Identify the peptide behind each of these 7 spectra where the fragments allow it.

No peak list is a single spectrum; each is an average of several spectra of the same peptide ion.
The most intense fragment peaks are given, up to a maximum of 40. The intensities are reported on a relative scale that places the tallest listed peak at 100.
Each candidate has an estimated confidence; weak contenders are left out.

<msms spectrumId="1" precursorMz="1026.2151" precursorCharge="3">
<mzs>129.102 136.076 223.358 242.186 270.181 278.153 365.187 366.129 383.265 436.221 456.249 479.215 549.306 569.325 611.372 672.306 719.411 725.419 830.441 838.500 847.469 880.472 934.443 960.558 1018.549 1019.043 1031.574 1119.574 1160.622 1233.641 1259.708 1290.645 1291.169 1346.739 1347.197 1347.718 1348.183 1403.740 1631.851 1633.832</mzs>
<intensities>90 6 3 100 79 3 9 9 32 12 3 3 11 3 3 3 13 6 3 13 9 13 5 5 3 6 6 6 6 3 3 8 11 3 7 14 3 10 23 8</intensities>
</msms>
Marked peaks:
ion	m/z
y2	278.153
y3	365.187
y4	436.221
y5	549.306
y7	719.411
y8	847.469
y9	960.558
y10	1031.574
y11	1160.622
y12	1259.708
y13	1346.739
y16	1631.851
y17²⁺	880.472
y19²⁺	1018.549
y21²⁺	1119.574
y24²⁺	1290.645
y25²⁺	1347.197
y26²⁺	1403.740
y1-H2O	129.102
y8-NH3	830.441
b25-H2O²⁺	1347.718
int SDY	366.129
int LLDN	456.249
int LSDY	479.215
Imm-Y	136.076
y19²⁺ isotope	1019.043
Candidate sequences:
1) (+58.01)-VLLLDNLSDYIKPGMSVEAIQGIIASMK: high, 99%
Stretches of unproven order: V1-L2, D5-L7, S8-D9, Y10-I11, P13-M15, G22-I23, M27-K28

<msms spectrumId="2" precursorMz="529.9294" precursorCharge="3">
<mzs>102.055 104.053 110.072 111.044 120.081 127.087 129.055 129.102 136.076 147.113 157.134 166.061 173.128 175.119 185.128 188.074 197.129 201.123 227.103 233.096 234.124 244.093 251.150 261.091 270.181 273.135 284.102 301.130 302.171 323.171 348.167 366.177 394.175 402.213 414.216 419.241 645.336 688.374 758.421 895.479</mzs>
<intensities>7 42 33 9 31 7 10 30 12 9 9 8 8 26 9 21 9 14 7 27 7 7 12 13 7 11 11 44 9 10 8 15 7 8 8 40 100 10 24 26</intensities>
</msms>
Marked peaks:
ion	m/z
y1	175.119
y3	419.241
y5	645.336
y5²⁺	323.171
y6	758.421
y7	895.479
b2	261.091
y3-NH3	402.213
a2	233.096
int PE	227.103
int EN	244.093
int HL	251.150
Imm-E	102.055
Imm-M	104.053
Imm-H	110.072
Imm-F	120.081
Candidate sequences:
1) MENFK(+43.01)HLPEPFR: medium, 75%
2) (+43.01)-MENFKHLPEPFR: very low, 25%
The site of the modification is ambiguous.

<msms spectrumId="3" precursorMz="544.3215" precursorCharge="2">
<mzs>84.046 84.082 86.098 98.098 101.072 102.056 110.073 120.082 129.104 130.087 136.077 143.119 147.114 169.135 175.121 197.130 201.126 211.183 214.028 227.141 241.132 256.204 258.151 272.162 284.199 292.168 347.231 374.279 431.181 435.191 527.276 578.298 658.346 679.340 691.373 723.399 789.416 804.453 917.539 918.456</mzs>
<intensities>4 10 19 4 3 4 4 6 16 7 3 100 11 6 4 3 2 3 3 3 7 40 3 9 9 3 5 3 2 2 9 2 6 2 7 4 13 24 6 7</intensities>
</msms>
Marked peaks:
ion	m/z
y1	147.114
y3	374.279
y6	691.373
y7	804.453
y8	917.539
b2	284.199
y1-H2O	129.104
y1-NH3	130.087
a1	143.119
a2	256.204
int LS	201.126
int LSDD	431.181
Imm-K-NH3	84.082
Imm-L/I	86.098
Candidate sequences:
1) (+57.02)-IILSDDKVK: high, 99%
Stretches of unproven order: S4-D6, K7-V8

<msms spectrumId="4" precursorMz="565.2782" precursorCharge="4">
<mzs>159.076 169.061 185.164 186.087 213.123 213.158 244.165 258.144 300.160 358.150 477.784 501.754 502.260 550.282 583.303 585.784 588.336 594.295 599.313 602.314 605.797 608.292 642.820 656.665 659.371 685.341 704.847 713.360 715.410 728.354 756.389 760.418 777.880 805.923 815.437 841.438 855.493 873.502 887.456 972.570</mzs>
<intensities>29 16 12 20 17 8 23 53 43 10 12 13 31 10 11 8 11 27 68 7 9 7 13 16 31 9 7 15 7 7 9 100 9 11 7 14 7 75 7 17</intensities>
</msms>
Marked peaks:
ion	m/z
y2	244.165
y5	502.260
y6	599.313
y6²⁺	300.160
y7	728.354
y8	841.438
b2	186.087
y11-NH3²⁺	608.292
b2-NH3	169.061
Candidate sequences:
1) GQY(+57.02)GHVVIDMYPLEPGSNPK: fairly high, 90%
Stretches of unproven order: G1-Q2, Y3-P12, G16-N18, P19-K20

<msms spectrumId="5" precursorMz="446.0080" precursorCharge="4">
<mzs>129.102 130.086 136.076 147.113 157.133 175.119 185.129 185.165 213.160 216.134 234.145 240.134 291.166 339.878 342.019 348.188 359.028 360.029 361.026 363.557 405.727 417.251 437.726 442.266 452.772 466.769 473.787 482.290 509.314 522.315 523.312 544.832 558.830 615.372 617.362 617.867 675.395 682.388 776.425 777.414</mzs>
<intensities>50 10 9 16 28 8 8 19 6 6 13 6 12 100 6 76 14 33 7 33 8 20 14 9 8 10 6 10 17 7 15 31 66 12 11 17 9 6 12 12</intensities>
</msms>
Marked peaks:
ion	m/z
y1	147.113
y2	234.145
y3	291.166
y4	348.188
b2	185.129
b4	442.266
y1-H2O	129.102
y1-NH3	130.086
y2-H2O	216.134
a2	157.133
Candidate sequences:
1) ALKEPARPM(+57.02)VAIVGGSK: medium, 70%
2) (+57.02)-ALKEPARPMVAIVGGSK: very low, 20%
The site of the modification is ambiguous.

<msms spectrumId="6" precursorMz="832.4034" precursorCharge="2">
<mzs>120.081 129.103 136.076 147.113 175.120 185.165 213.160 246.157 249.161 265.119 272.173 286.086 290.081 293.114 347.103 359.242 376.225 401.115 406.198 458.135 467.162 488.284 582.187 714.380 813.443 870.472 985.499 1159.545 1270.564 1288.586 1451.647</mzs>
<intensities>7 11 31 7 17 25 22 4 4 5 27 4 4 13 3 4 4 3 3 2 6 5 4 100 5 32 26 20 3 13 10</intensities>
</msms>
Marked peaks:
ion	m/z
y1	175.120
y2	246.157
y3	359.242
y4	488.284
y6	714.380
y7	813.443
y8	870.472
y9	985.499
y10	1159.545
y11	1288.586
y12	1451.647
b2	213.160
b3	376.225
a2	185.165
int YE-CO	265.119
int M(+43.01)D	290.081
int YE	293.114
int M(+43.01)DG	347.103
int LYE	406.198
int YEM(+43.01)	467.162
int YEM(+43.01)D	582.187
Imm-Y	136.076
Candidate sequences:
1) VLYEM(+43.01)DGVPEELAR: high, 99%
Stretches of unproven order: V1-L2, P9-E10

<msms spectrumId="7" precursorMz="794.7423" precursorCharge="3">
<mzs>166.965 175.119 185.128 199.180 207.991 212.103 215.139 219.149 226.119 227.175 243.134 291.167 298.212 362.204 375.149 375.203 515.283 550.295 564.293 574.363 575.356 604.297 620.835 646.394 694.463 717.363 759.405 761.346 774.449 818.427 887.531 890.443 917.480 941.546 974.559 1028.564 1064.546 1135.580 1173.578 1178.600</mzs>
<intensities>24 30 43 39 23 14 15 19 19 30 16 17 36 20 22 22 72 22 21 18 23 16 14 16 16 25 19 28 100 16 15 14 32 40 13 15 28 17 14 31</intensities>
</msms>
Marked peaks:
ion	m/z
y1	175.119
y5	575.356
y6	646.394
y8	774.449
y9	887.531
y10	974.559
b3	375.203
a2	219.149
Candidate sequences:
1) FVQPGTQVYDLGCSLGAATLSVR: fairly high, 90%
Stretches of unproven order: F1-Q3, P4-C13, G16-A17, T19-V22

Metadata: The biological source of the sample is Escherichia coli. The spectra were recorded with HCD fragmentation.